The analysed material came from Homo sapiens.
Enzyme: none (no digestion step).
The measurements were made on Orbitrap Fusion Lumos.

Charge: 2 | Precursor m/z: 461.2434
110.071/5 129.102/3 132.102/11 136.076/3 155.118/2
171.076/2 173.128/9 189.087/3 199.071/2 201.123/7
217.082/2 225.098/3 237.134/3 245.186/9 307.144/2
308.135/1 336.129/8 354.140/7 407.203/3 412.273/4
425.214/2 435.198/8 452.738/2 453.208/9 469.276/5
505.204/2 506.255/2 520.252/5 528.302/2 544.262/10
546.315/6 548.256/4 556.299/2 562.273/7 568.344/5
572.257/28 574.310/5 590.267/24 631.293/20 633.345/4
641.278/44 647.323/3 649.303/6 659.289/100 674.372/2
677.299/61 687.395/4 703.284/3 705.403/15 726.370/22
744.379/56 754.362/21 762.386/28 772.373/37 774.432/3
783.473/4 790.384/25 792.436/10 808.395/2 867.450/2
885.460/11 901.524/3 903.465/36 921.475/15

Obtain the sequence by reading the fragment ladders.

A precursor at m/z 461.2434 with charge 2+ means a neutral mass of 920.472 Da.

Beginning at water plus a proton (19.018), read the y ions from the C-terminus:
y1 132.102: +113.084 = L/I
y2 245.186: +113.084 = L/I
y4 469.276: +224.090 = a gap that fits H + S (order open)
y5 568.344: +99.068 = V
y6 705.403: +137.059 = H
y7 792.436: +87.033 = S
From the end of the y ladder to the whole peptide (MH+): 129.04 = E

Starting from a proton (1.007), the b series reads from the N-terminus:
b2 217.082: +216.075 = a gap that fits C + L/I, or D + T, or E + S (order open)
b3 354.140: +137.058 = H
b4 453.208: +99.068 = V
b5 590.267: +137.059 = H
b6 677.299: +87.032 = S
b7 790.384: +113.085 = L/I
Difference between MH+ less water and the last b ion: 113.08 = L/I

Peptide matched to the spectrum: ESHVHSLL, computed mass 920.472 Da. Note that the steps do not separate L from I.

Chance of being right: 99%
Peaks accounted for: {"b6-H2O": 659.289, "b6": 677.299, "b7-H2O": 772.373, "b5-H2O": 572.257, "a7": 762.386, "b7": 790.384, "b5": 590.267, "prec": 921.475, "y6": 705.403, "y1": 132.102, "y7": 792.436, "y2": 245.186, "b4": 453.208, "int SL-CO": 173.128, "b3-H2O": 336.129, "b4-H2O": 435.198, "b3": 354.140, "int SL": 201.123, "a5": 562.273, "a6": 649.303, "y4": 469.276, "y5": 568.344, "Imm-H": 110.071, "y6-H2O": 687.395, "int HV": 237.134, "y7-H2O": 774.432, "a2": 189.087, "int SH": 225.098, "b2-H2O": 199.071, "a4": 425.214, "b2": 217.082}